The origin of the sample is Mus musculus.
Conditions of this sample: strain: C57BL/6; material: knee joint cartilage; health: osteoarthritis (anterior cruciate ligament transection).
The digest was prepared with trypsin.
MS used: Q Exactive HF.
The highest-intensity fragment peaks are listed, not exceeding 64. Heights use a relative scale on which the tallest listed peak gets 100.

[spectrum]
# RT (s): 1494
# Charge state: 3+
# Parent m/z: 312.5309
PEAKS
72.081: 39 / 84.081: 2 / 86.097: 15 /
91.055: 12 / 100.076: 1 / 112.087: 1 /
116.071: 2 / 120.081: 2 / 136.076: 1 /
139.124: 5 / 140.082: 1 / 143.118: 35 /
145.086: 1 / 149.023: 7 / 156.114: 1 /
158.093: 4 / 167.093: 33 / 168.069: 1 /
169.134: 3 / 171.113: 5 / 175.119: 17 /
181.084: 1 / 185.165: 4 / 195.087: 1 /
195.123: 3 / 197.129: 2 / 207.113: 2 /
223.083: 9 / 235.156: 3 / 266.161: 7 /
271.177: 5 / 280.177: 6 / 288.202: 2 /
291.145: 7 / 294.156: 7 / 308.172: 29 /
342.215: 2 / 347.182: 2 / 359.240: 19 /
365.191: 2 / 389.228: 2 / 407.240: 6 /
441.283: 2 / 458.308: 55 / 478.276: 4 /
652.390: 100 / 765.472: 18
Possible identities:
* AVLH[Carbamidomethyl]VALR (90%)
Mods: carbamidomethylation on H4
Calculated monoisotopic mass: 934.5712 Da
Intensity explained: 78%
Precursor neutral mass: 934.571 Da
Order not fixed by the main ion series: A1-V2
Matched peaks: [(175.119, "y1"), (288.202, "y2"), (359.240, "y3"), (458.308, "y4"), (652.390, "y5"), (765.472, "y6"), (171.113, "b2"), (478.276, "b4"), (158.093, "y1-17"), (271.177, "y2-17"), (342.215, "y3-17"), (441.283, "y4-17"), (143.118, "a2"), (266.161, "internal-H[Carbamidomethyl]V-28"), (280.177, "internal-LH[Carbamidomethyl]-28"), (294.156, "internal-H[Carbamidomethyl]V"), (308.172, "internal-LH[Carbamidomethyl]"), (365.191, "internal-H[Carbamidomethyl]VA"), (407.240, "internal-VLH[Carbamidomethyl]"), (72.081, "imm. V"), (86.097, "imm. L/I"), (112.087, "imm. R-17")]